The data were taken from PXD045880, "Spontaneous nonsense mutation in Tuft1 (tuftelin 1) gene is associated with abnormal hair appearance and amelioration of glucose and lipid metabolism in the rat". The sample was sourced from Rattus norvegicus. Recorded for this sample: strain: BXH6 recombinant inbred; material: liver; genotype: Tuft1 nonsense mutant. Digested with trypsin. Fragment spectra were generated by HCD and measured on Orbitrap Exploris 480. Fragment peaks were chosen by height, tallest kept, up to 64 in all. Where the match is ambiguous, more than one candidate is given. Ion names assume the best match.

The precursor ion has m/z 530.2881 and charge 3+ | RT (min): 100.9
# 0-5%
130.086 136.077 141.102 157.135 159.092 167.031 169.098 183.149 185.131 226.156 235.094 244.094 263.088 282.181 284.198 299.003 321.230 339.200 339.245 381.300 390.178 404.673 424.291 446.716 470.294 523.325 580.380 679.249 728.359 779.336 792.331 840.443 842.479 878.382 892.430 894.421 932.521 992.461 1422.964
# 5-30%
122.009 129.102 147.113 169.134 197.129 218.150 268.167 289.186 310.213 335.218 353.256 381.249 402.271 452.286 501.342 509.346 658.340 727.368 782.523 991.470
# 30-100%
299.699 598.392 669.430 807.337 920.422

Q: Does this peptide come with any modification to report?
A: Reportable modification: yes; methylthio (MMTS) blocking on C6 and methylthio (MMTS) blocking on C7.

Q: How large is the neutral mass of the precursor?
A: It is 1587.842 Da, since (m/z − 1.00728) × 3 gives that value.

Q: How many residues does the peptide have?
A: Its length is 15 residues.

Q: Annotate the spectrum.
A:
- 129.10: y1-H2O
- 130.09: y1-NH3
- 141.10: internal AP-CO
- 147.11: y1
- 169.10: internal AP
- 169.13: internal PV-CO
- 197.13: internal PV
- 218.15: y2
- 226.16: b2
- 235.09: internal LC[Methylthio]-CO
- 263.09: internal LC[Methylthio]
- 268.17: internal PIG
- 282.18: internal IAP
- 284.20: internal IGL
- 289.19: y3
- 299.00: internal C[Methylthio]C[Methylthio]
- 299.70: y6²⁺
- 310.21: internal PVL
- 321.23: b3-H2O
- 335.22: y7²⁺
- 381.25: internal PIGL
- 402.27: y4
- 452.29: internal PVLAA
- 501.34: y5
- 509.35: b5
- 598.39: y6
- 658.34: b6
- 669.43: y7
- 782.52: y8
- 807.34: b7
- 892.43: a8
- 920.42: b8
- 991.47: b9

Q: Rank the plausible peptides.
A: KPIGLC[Methylthio]C[Methylthio]IAPVLAAK
Estimated confidence: almost certain, 99%

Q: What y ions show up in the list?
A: y1, y2, y3, y4, y5, y6, y7 and y8.